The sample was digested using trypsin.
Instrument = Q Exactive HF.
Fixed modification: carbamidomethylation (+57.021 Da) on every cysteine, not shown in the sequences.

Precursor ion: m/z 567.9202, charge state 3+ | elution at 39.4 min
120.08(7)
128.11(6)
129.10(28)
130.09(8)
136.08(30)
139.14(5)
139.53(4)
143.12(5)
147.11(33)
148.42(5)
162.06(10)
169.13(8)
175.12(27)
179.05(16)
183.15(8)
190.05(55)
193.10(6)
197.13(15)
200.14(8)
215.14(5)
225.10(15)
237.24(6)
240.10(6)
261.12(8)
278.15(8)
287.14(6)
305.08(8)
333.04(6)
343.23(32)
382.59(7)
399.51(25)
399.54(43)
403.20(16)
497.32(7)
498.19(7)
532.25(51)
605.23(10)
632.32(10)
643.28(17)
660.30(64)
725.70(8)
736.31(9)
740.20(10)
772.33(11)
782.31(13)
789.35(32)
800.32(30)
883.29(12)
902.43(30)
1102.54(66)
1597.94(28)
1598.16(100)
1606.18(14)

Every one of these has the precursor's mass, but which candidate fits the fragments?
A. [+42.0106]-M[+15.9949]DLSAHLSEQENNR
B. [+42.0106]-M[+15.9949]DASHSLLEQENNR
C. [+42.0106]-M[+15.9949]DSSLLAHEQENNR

B. Matched fragment ions of the b and y series: 7 for A, 10 for B and 7 for C.

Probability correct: 99%
Matched peaks:
m/z 175.12: y1
m/z 403.20: y3
m/z 532.25: y4
m/z 660.30: y5
m/z 789.35: y6
m/z 902.43: y7
m/z 1102.54: y9
m/z 190.05: b1
m/z 305.08: b2
m/z 800.32: b7
m/z 643.28: y5-17
m/z 772.33: y6-17
m/z 782.31: b7-18
m/z 162.06: a1
m/z 225.10: internal SH